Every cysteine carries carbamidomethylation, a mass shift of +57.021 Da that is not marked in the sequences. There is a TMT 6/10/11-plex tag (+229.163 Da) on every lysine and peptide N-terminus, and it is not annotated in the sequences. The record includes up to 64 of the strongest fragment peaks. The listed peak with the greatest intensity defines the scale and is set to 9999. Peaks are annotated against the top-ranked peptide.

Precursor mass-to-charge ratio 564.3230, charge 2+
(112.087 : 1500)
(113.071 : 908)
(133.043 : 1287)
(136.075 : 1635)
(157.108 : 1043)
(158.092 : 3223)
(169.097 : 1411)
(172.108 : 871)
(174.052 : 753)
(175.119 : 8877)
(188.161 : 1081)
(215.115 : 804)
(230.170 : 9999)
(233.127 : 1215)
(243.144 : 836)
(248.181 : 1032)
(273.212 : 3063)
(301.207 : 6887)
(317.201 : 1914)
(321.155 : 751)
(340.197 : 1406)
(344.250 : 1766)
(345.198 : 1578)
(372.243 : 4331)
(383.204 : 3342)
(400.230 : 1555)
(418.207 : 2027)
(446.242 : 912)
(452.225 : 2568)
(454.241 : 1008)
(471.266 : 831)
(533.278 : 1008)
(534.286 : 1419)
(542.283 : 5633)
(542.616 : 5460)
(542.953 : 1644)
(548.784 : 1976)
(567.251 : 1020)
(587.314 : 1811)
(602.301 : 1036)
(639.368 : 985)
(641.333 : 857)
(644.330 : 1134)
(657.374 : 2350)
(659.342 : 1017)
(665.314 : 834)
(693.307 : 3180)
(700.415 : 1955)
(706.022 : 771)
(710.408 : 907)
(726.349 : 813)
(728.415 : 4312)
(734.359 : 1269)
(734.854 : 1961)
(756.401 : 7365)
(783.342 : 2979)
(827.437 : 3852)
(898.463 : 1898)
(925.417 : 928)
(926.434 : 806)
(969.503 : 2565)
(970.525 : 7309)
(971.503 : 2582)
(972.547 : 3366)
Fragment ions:
mz,ion
112.087,imm. R-NH3
157.108,y1-H2O
158.092,y1-NH3
175.119,y1
215.115,y2-NH3
230.170,intact tag
273.212,a1
301.207,b1
344.250,a2
372.243,b2
383.204,y4-NH3
400.230,y4
454.241,y5-NH3
471.266,y5
639.368,b5-H2O
641.333,y7-H2O
657.374,b5
659.342,y7
700.415,a6
710.408,b6-H2O
728.415,b6
756.401,y8
827.437,y9
Likeliest peptide: AAPSTAPAGR
P(correct): 0.99
Could also be: none in contention
Modified residues: only the fixed ones | Chemical formula: C45[13C]4H83N14[15N]O15 | Calculated monoisotopic mass: 1126.6298 Da | Precursor error: +1.5 ppm | Share of listed intensity explained: 49% | Cleavages seen: 6 of 9 | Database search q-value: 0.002 | From protein: Chromosome 1 open reading frame 116 (C1orf116, A0A8V1A7H2) | Residues: 399-408 | Neutral mass: 1126.631 Da | Residues the ladder does not order: S4-T5, P7-G9

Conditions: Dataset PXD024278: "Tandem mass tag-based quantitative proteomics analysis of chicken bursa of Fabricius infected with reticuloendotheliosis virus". The sample analysed here came from Gallus gallus. The protein sample was treated with trypsin for digestion. For these measurements the instrument was Q Exactive Plus and fragmentation was done by HCD.